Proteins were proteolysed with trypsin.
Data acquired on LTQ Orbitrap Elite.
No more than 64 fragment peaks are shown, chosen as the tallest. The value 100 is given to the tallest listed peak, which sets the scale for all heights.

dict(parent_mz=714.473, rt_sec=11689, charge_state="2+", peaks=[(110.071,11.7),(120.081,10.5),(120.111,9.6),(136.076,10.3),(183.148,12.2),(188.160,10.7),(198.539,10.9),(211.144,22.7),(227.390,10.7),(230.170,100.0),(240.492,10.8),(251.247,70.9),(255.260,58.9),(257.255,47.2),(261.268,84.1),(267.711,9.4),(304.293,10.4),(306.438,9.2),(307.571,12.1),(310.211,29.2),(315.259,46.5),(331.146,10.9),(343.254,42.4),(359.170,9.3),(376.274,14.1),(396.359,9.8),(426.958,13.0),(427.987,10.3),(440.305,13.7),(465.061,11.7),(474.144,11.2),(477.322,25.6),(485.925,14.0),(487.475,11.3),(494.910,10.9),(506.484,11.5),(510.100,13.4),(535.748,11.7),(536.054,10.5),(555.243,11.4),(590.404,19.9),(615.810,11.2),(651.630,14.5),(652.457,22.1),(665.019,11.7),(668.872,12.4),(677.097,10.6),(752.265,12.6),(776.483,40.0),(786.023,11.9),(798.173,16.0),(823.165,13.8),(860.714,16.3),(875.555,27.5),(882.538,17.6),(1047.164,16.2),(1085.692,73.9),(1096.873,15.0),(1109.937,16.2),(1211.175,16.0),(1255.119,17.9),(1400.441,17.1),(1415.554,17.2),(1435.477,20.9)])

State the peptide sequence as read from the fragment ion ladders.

The precursor ion (m/z 714.473, charge 2+) has a neutral mass of 1426.931 Da.

With water plus a proton (19.018) as the starting point, the y ladder from the C-terminus reads:
y1 376.274: +357.256 = K(+229.16)
y2 477.322: +101.048 = T
y3 590.404: +113.082 = L/I
y4 776.483: +186.079 = W
y5 875.555: +99.072 = V
y7 1085.692: +210.137 = a gap consistent with L/I + P
Intact peptide (MH+) less the final y ion: 342.25 = L/I with the terminal +229.16

The b series goes from the N-terminus, and its starting value is a proton (1.007):
b1 343.254: +342.247 = L/I with the terminal +229.16
b2 440.305: +97.051 = P
b4 652.457: +212.152 = a gap consistent with L/I + V

Across the two ladders, b 440.305 to the complement of y 875.555: 113.09 = L/I

The peptide [+229.1629]-LPLVWLTK[+229.1629] is the match, with a theoretical mass of 1426.932 Da. The mass differences alone cannot distinguish L from I.

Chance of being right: 99%
Identified fragments: 376.274 y1, 477.322 y2, 590.404 y3, 776.483 y4, 875.555 y5, 1085.692 y7, 343.254 b1, 440.305 b2, 652.457 b4, 315.259 a1, 310.211 internal PLV, 230.170 tag ion